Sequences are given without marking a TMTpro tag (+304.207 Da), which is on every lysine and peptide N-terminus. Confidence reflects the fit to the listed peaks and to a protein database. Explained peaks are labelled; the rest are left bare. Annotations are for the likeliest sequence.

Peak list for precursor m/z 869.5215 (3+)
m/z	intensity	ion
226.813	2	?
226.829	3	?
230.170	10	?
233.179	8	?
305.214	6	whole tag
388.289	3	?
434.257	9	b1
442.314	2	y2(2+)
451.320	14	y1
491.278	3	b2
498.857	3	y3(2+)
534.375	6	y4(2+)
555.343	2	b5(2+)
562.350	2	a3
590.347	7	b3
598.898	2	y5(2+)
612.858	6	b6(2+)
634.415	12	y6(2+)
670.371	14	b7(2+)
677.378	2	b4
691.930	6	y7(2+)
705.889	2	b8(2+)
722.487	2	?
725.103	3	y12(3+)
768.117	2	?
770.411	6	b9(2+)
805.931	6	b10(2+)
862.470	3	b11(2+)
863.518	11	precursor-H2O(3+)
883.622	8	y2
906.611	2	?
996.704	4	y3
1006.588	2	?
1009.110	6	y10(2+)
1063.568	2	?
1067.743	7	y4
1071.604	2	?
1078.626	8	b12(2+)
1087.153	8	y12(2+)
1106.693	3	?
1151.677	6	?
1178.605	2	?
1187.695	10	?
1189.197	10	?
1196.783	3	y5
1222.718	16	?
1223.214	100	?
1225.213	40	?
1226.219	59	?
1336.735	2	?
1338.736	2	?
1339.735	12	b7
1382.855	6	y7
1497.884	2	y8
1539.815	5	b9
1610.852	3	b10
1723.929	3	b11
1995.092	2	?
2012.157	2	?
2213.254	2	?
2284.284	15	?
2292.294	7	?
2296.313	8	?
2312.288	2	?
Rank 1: EGVSKDDAEALKK
ID confidence: 0.99
Modifications: only the fixed ones
Calculated monoisotopic mass: 2605.5433 Da
Error: -0.2 ppm
Matched intensity: 38%
Backbone bonds with an ion: 12 of 12
Neutral mass: 2605.543 Da

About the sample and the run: Enzyme used for proteolysis: trypsin. MS instrument: Orbitrap Fusion Lumos.